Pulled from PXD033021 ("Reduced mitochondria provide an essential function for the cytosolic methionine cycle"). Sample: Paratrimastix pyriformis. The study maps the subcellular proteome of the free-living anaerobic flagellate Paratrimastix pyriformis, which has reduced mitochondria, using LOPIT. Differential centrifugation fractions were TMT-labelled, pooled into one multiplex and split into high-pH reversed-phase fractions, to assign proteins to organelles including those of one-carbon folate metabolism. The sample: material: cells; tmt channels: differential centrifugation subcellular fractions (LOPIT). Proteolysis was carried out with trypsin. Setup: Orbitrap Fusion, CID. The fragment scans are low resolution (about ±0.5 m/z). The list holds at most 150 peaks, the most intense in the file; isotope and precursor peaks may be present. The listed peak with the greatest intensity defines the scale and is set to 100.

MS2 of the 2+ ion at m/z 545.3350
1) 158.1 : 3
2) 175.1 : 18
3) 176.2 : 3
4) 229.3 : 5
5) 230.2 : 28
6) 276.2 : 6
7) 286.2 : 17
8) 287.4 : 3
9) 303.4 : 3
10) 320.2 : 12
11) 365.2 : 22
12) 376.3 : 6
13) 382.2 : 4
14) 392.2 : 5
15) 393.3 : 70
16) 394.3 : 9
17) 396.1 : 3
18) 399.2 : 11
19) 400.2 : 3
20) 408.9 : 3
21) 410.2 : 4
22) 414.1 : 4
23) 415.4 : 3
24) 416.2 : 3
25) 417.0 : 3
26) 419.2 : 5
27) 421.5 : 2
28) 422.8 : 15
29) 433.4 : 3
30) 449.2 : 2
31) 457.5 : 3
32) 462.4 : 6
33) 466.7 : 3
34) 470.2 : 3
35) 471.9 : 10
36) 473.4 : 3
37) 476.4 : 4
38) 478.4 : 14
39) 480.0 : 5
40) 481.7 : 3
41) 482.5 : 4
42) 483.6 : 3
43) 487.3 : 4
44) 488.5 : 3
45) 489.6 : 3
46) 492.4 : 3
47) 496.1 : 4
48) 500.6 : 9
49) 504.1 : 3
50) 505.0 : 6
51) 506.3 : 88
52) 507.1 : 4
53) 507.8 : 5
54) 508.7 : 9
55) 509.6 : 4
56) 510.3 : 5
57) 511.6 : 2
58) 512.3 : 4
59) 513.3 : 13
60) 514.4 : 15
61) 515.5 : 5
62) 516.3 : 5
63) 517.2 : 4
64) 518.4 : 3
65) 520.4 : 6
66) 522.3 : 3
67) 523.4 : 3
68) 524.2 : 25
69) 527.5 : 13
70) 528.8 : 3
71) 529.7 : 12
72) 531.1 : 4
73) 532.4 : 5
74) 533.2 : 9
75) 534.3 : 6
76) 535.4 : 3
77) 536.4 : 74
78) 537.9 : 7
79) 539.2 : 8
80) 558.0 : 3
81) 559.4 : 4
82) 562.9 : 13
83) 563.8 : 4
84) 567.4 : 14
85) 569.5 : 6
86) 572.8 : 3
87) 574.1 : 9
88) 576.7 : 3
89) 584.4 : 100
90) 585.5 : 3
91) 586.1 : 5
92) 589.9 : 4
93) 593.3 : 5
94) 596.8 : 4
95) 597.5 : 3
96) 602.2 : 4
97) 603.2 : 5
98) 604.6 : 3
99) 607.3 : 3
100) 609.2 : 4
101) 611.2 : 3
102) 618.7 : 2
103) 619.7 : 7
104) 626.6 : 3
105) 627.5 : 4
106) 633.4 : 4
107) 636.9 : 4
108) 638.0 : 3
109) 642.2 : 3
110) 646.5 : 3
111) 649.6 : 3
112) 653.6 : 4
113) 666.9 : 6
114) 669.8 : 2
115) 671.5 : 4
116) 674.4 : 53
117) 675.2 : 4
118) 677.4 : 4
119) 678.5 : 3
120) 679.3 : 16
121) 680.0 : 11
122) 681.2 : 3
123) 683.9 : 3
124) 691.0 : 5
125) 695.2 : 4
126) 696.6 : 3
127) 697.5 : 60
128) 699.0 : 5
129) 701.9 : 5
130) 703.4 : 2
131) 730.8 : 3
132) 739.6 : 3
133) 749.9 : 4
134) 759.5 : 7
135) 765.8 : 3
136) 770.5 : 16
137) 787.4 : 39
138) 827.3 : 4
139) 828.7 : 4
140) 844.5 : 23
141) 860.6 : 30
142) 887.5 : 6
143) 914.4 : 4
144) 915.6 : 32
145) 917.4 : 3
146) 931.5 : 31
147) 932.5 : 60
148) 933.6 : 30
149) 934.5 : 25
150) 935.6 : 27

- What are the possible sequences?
  (+229.16)-YIPALGAR
Conf.: confident, 99%

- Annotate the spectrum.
  584.4 y6, 506.3 b2, 536.4 p-H2O^2+, 393.3 b1, 697.5 y7, 674.4 b4, 787.4 b5, 915.6 b7, 844.5 b6, 365.2 a1, 175.1 y1, 286.2 y3-NH3, 567.4 y6-NH3, 478.4 a2, 399.2 y4-NH3, 394.3 b1 13C, 675.2 b4 13C, 507.1 b2 13C, 487.3 y5, 400.2 y4-NH3 13C

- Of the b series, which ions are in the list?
  b1, b2, b4, b5, b6 and b7.

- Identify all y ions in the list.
  y1, y5, y6 and y7.

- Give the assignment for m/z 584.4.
  That's y6 at m/z 584.4, in other words the last 6 residues (PALGAR), charge 1+.